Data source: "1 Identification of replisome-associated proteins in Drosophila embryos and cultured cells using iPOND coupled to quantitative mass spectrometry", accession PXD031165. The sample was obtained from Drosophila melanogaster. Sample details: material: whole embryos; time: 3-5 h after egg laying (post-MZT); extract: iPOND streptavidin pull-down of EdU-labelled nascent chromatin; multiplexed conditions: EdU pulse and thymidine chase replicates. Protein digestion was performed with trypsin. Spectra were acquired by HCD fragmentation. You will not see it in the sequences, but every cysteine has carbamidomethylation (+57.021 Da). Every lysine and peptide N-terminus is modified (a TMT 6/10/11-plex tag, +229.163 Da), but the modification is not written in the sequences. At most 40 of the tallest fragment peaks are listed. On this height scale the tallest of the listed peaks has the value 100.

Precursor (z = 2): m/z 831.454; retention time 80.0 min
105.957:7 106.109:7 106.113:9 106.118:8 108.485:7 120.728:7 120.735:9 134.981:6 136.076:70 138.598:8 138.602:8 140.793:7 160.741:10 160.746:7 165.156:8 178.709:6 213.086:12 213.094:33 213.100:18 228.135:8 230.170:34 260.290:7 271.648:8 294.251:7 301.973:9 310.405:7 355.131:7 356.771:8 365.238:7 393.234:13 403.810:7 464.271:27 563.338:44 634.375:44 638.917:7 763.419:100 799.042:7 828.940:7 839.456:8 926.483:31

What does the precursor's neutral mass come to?
Computed: 1660.893 Da. Method: (m/z − 1.00728) × 2.

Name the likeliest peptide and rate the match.
YAVAEYLNIITY [probable, 95%]

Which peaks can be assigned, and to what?
* 763.419 = b_5
* 136.076 = immonium Y
* 634.375 = b_4
* 563.338 = b_3
* 230.170 = tag ion
* 926.483 = b_6
* 464.271 = b_2
* 393.234 = b_1
* 228.135 = internal-LN
* 365.238 = a_1

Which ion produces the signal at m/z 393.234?
m/z 393.234 corresponds to b_1, i.e. the first residue (Y), charge 1+.

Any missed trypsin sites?
There are none.

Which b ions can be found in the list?
b1, b2, b3, b4, b5 and b6.

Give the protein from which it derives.
DNA primase small subunit (Prim1, Q24317), residues 201 to 212.